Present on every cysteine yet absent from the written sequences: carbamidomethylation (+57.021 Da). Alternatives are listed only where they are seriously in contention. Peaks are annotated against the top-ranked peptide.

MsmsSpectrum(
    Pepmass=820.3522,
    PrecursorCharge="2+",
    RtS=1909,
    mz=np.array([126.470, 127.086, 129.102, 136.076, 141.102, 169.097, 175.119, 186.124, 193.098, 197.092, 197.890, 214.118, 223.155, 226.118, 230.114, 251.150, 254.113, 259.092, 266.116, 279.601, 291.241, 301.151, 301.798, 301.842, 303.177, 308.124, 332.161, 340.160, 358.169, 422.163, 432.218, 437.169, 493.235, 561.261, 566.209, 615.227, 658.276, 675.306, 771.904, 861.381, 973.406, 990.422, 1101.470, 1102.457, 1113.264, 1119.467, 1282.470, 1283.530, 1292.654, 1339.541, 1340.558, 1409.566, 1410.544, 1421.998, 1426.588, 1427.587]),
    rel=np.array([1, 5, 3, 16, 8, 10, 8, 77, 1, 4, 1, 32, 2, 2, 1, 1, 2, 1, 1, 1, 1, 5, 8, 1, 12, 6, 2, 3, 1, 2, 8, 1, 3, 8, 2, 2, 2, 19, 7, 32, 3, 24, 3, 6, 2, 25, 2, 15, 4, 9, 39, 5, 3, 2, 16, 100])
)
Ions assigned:
immonium Y 136.076
y1 175.119
a2 186.124
b2-NH3 197.092
b2 214.118
int EE 259.092
b3 301.151
y2 303.177
int SGY 308.124
b4-H2O 340.160
b4 358.169
y3 432.218
y4 561.261
y5-NH3 658.276
y5 675.306
y6 861.381
y7-NH3 973.406
y7 990.422
y8-H2O 1101.470
y8-NH3 1102.457
y8 1119.467
y10 1339.541
y11-NH3 1409.566
y11 1426.588
Ranking:
  NVSGYEEWNEEQR | confident
Formula: C69H98N20O27
Precursor mass error: -0.7 ppm
Share of listed intensity explained: 58%
Bonds covered: 11 of 12
Source protein: Uncharacterized protein (SMACR_04790, A0A8S9A3M7)
Protein's organism: Sordaria macrospora
Observed mass: 1638.690 Da
Order taken from the database: N1-V2

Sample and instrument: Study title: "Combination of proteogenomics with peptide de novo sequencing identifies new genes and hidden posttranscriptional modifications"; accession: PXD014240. This sample is of Sordaria macrospora origin. The sample: strain: R19027 (wild type); genotype: wild type; genome: PRJNA391581; material: mycelium; time: 7 days; medium: BMM liquid medium; method: trypsin digestion, pH 8. Proteolysis: trypsin.